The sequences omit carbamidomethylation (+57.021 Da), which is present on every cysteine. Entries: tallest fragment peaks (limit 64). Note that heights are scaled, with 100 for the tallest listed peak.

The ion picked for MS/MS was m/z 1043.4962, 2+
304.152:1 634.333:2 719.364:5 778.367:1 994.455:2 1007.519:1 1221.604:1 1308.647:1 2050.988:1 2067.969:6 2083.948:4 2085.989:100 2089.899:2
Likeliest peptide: ESSLVFDSQSSSISNK(hib)ER
Confidence in the match: 0.35
Neutral mass: 2084.978 Da
Assignments:
304.152 1 n/a
634.333 2 n/a
719.364 5 y5
778.367 1 b7
994.455 2 n/a
1007.519 1 n/a
1221.604 1 y10
1308.647 1 y11
2050.988 1 n/a
2067.969 6 n/a
2083.948 4 n/a
2085.989 100 prec
2089.899 2 n/a

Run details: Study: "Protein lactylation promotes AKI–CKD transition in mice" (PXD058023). The origin of the sample is Mus musculus. Peptides were produced with trypsin as the protease. Instrument for these spectra: timsTOF Pro. Fragments with a clear isotope pattern were recalculated as singly charged ions.